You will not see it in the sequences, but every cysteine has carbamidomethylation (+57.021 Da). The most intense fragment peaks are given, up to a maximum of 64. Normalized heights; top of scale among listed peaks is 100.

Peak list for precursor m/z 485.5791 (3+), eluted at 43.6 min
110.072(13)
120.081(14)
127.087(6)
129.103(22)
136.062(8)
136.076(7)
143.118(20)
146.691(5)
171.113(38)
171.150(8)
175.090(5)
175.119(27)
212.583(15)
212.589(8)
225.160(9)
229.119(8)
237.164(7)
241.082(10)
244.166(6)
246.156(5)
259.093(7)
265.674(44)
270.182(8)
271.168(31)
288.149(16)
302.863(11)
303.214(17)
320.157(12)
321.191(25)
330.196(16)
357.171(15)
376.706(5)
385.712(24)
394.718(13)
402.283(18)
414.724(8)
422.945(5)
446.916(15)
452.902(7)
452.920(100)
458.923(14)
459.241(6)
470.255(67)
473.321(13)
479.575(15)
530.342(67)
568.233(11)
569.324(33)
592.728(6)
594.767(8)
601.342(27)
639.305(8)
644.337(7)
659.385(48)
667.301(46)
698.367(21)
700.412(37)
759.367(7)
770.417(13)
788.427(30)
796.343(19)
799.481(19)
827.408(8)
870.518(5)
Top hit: RMS(+79.97)LVEEGAVKR (very high)
Modified residues: phosphorylation on S3; Molecular formula: C57H104N19O21PS; Calculated monoisotopic mass: 1453.7112 Da; Precursor mass error: +2.9 ppm; Intensity explained: 69%; Measured neutral mass: 1453.715 Da; Order not fixed by the main ion series: R1-M2, S3-L4
Matched peaks: 175.12 = y1; 303.21 = y2; 402.28 = y3; 473.32 = y4; 237.16 = y4^2; 530.34 = y5; 265.67 = y5^2; 659.39 = y6; 330.20 = y6^2; 788.43 = y7; 394.72 = y7^2; 288.15 = b2; 568.23 = b4; 667.30 = b5; 796.34 = b6; 321.19 = y6-18^2; 770.42 = y7-18; 385.71 = y7-18^2; 357.17 = b3-98; 470.26 = b4-98; 569.32 = b5-98; 698.37 = b6-98; 827.41 = b7-98; 639.31 = a5; 452.92 = p-98^3; 479.58 = p-18^3; 143.12 = internal AV-28; 171.11 = internal AV; 229.12 = internal VE; 241.08 = internal EE-18; 259.09 = internal EE

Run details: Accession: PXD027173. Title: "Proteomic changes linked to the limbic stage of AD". Taxonomy: Homo sapiens. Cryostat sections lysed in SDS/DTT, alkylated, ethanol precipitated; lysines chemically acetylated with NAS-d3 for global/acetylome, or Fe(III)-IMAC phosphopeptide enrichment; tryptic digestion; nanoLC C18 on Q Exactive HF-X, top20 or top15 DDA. Experimental condition: material: brain tissue, entorhinal cortex; clinical group: Alzheimer's disease (Braak stage III-IV); extract: Fe(III)-IMAC phosphopeptide enrichment. The peptides result from digestion with trypsin. The technique used to fragment the peptides was HCD.